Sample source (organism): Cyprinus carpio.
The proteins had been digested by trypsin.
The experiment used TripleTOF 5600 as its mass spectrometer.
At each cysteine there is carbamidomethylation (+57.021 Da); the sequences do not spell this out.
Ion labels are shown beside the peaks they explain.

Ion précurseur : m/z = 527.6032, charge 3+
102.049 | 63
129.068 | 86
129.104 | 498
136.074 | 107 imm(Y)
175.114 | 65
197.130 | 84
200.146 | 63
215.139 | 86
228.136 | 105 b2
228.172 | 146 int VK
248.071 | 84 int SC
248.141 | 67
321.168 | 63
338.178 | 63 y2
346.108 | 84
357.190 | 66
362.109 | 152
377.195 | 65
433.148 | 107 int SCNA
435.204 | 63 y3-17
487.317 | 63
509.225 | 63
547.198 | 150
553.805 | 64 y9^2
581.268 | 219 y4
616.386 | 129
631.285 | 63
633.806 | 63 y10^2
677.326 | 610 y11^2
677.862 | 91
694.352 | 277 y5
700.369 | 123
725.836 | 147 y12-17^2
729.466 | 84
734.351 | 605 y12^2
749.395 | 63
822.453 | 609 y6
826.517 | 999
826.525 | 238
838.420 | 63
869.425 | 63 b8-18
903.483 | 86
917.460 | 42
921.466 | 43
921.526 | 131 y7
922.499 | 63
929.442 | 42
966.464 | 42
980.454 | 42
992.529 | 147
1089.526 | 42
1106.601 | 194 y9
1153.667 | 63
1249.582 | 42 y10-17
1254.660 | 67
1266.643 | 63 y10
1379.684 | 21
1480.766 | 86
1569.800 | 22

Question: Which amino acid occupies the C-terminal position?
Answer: That is arginine (R).

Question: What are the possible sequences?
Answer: INSCNAVKIENYR
Posterior probability: 90%
Alternatives: -

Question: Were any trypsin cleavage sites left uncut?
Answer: missed=1; after K8.